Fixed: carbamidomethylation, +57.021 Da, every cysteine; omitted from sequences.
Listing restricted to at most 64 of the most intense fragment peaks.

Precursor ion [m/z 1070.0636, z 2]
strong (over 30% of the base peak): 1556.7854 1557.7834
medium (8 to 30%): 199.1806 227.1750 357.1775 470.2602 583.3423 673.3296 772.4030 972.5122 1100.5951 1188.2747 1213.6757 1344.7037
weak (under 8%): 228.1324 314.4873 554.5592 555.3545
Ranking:
#1 LLENIPDMLQSLVGQQNAR: 99%
Formula: C91H155N27O30S; Calculated mass: 2138.1154 Da; Share of listed intensity explained: 93%; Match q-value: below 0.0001; Protein match: Sorting nexin-25 (SNX25, Q9H3E2); Protein positions: 775-793; Species: Homo sapiens; Measured neutral mass: 2138.113 Da; Order not fixed by the main ion series: E3-N4, P6-D7, S11-L12, G14-R19
Peak annotations: {"199.1806": "a2", "227.1750": "b2", "228.1324": "int(NI)", "357.1775": "int(LEN)", "470.2602": "b4", "583.3423": "b5", "673.3296": "y6", "772.4030": "y7", "972.5122": "y9", "1100.5951": "y10", "1213.6757": "y11", "1344.7037": "y12", "1556.7854": "y14", "1557.7834": "y14 M+1"}

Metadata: Origin (species): Homo sapiens. The enzyme used for digestion was trypsin. The data come from Orbitrap Fusion Lumos.